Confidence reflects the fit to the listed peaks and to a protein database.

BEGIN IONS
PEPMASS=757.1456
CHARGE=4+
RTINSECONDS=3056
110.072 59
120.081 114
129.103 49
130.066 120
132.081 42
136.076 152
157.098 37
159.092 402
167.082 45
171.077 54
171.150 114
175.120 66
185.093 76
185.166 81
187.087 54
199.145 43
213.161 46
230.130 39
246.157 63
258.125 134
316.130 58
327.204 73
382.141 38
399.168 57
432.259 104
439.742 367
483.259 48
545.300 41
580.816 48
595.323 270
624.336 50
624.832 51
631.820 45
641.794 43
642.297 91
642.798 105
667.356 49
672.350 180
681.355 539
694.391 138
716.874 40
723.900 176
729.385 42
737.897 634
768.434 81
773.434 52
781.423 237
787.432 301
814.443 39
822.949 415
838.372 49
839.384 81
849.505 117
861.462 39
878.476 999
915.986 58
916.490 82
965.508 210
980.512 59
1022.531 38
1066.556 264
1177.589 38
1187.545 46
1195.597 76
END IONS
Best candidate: LVNIHLFHDASNLVAWETSPSVYSGIR
Match confidence: confident, 99%
Other candidates: none in contention
Explained intensity: 80% | Bond coverage: 18 of 26 | Protein: Inositol polyphosphate-5-phosphatase A (INPP5A, Q14642) | Protein positions: 180-206 | Neutral mass: 3024.553 Da | Residues the ladder does not order: L1-V2, I4-D9, S24-I26
Explained peaks: 175.120 is y1, 432.259 is y4, 595.323 is y5, 694.391 is y6, 781.423 is y7, 878.476 is y8, 439.742 is y8++, 965.508 is y9, 483.259 is y9++, 1066.556 is y10, 1195.597 is y11, 213.161 is b2, 327.204 is b3, 545.300 is b9++, 580.816 is b10++, 624.336 is b11++, 681.355 is b12++, 737.897 is b13++, 787.432 is b14++, 822.949 is b15++, 915.986 is b16++, 980.512 is b17++, 1177.589 is y11-H2O, 672.350 is b12-H2O++, 729.385 is b13-NH3++, 814.443 is b15-NH3++, 1022.531 is b18-NH3++, 185.166 is a2, 157.098 is int(SP-CO), 167.082 is int(SP-H2O), 185.093 is int(SP), 230.130 is int(AW-CO), 258.125 is int(AW), 316.130 is int(WE), 110.072 is Imm-H, 120.081 is Imm-F, 136.076 is Imm-Y, 159.092 is Imm-W, 624.832 is b11++ iso1, 916.490 is b16++ iso1

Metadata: Sample species: Homo sapiens. Fragmentation | HCD.